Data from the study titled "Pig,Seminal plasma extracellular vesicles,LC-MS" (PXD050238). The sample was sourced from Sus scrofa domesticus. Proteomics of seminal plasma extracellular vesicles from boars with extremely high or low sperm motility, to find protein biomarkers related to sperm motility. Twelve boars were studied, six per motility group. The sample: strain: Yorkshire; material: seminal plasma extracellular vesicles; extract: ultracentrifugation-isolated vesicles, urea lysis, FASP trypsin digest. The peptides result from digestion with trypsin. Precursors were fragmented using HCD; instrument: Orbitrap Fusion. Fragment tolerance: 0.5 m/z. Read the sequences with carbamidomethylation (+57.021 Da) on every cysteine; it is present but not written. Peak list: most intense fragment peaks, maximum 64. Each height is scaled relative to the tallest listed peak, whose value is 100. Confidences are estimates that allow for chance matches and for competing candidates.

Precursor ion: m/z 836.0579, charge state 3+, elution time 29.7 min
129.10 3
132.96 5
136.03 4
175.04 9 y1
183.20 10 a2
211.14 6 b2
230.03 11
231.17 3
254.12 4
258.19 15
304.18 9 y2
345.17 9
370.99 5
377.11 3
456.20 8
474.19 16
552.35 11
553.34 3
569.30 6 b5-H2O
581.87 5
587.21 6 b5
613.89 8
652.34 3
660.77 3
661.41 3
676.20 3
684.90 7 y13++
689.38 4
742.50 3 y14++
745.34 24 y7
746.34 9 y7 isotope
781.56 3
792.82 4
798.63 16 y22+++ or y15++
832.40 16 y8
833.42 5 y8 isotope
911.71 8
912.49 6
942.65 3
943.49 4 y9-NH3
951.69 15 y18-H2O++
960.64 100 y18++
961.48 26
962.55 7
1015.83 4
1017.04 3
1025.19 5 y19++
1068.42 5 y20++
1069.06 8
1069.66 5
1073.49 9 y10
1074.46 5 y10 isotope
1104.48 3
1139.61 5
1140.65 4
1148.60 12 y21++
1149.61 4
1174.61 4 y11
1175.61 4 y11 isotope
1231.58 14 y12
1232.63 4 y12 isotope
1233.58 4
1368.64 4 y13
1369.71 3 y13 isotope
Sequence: IPCSEPPEIDHGTIQSPGSAEER - 0.99
Formula: C104H164N30O40S; Theoretical neutral mass: 2505.1442 Da; Error: +3.1 ppm; Intensity explained: 58%; Bonds covered: 13 of 22